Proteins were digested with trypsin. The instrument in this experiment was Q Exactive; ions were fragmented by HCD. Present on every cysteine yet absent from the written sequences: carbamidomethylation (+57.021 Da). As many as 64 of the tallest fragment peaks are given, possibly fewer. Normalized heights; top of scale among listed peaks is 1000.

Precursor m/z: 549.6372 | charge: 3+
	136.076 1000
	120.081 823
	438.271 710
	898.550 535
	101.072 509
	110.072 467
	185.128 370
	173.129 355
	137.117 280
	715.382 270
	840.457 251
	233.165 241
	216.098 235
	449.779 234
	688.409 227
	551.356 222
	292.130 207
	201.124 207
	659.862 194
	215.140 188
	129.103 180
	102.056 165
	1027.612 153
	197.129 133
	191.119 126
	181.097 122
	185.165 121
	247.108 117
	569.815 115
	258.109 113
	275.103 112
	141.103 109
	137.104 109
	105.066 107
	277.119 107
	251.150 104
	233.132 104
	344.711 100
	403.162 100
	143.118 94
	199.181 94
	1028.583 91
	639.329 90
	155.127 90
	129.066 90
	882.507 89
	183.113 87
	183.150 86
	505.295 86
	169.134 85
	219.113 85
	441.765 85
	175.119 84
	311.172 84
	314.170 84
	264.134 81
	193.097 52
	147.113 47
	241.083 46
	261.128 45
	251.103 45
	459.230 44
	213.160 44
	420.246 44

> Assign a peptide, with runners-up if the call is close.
{"LSQYQEPLHLPGVR[+10.0083]": 0.99}

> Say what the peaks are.
Y immonium at 136.076; y4 at 438.271; y8 at 898.550; Q immonium at 101.072; H immonium at 110.072; y1 at 185.128; a2 at 173.129; y12-NH3^2 at 715.382; int SQ at 216.098; y8^2 at 449.779; y6 at 688.409; y5 at 551.356; int QY at 292.130; b2 at 201.124; y11^2 at 659.862; E immonium at 102.056; y10-NH3^2 at 569.815; int QE at 258.109; int LH at 251.150; y6^2 at 344.711; b2-H2O at 183.113; y9-H2O^2 at 505.295; b3-H2O at 311.172; int QY-CO at 264.134

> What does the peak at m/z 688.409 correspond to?
For m/z 688.409, the assignment is y6: the last 6 residues (HLPGVR), charge 1+.

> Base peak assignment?
Assignment for m/z 136.076: Y immonium, i.e. the immonium ion of tyrosine.